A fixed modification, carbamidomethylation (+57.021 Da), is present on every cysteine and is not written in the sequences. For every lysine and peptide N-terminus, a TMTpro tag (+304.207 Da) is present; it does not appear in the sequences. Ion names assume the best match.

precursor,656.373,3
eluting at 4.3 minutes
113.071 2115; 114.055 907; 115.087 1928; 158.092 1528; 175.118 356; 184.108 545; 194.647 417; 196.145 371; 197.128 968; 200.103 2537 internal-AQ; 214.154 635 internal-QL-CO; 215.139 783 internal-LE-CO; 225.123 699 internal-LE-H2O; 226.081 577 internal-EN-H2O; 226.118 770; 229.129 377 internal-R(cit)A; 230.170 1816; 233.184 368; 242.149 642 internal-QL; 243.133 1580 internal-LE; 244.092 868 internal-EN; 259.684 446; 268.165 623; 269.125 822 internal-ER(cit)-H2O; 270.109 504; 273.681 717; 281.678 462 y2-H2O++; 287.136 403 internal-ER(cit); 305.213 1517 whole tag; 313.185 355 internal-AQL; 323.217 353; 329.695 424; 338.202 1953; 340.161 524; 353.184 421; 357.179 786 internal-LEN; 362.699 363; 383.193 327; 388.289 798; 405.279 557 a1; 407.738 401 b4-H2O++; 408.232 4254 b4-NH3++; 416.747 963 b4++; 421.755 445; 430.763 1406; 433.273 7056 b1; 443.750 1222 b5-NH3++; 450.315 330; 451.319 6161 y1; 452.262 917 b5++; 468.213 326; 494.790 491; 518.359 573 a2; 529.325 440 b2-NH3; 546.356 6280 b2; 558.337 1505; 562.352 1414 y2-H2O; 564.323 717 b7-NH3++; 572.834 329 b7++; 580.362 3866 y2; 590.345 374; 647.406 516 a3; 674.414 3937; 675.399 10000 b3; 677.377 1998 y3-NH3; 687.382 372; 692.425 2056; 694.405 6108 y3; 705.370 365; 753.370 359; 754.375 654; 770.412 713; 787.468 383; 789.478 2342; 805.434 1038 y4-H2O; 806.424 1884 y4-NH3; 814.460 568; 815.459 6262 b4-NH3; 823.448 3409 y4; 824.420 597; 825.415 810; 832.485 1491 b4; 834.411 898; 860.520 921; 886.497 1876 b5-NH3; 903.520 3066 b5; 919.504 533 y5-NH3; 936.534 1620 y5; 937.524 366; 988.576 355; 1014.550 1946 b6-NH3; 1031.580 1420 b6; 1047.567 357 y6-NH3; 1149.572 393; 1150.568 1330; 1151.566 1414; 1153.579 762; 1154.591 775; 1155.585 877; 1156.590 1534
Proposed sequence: QLER(cit)AQLENEK
Posterior probability: 90%
PTMs: citrullination on R4
Chemical formula: C72[13C]14H145N19[15N]4O28
Protein's organism: Homo sapiens
Order taken from the database: none

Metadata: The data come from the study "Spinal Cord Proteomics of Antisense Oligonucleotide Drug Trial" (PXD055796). The biological material was derived from Homo sapiens. Digestion: trypsin. Mass spectrometer Orbitrap Astral, fragmentation HCD.